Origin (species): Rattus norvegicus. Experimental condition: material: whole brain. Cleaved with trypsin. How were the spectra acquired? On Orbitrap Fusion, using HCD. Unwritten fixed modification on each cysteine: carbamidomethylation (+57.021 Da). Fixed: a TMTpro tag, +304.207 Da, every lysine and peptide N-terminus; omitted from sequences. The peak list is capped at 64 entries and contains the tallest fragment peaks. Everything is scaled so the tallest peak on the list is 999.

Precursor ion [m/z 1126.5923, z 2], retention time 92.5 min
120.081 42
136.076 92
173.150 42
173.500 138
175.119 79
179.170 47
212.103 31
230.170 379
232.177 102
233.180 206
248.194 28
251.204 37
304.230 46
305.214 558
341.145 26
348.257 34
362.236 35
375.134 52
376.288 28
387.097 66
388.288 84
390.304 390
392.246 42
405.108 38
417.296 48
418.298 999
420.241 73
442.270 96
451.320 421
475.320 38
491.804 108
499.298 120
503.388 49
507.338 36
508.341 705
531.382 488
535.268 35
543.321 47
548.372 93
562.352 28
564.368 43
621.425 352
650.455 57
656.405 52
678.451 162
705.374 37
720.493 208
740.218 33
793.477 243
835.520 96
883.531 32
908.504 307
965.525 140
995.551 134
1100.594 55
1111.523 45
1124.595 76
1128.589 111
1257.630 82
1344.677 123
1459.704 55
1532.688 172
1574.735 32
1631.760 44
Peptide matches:
  LLFDDGYECDVLGK | near certain
PTMs: only the fixed ones
Chemical formula: C89[13C]14H160N18[15N]4O31S
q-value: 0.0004
Residues whose order the peaks leave open: none
Peaks accounted for: {"120.081": "Imm-F", "136.076": "Imm-Y", "305.214": "cleaved tag", "375.134": "internal-CDV", "387.097": "internal-ECD-18", "390.304": "a1", "405.108": "internal-ECD", "418.298": "b1", "451.320": "y1", "503.388": "a2", "508.341": "y2", "531.382": "b2", "621.425": "y3", "650.455": "a3", "678.451": "b3", "720.493": "y4", "793.477": "b4", "835.520": "y5", "908.504": "b5", "965.525": "b6", "995.551": "y6", "1100.594": "a7", "1124.595": "y7", "1128.589": "b7", "1257.630": "b8", "1344.677": "y9", "1459.704": "y10", "1532.688": "b10", "1574.735": "y11", "1631.760": "b11"}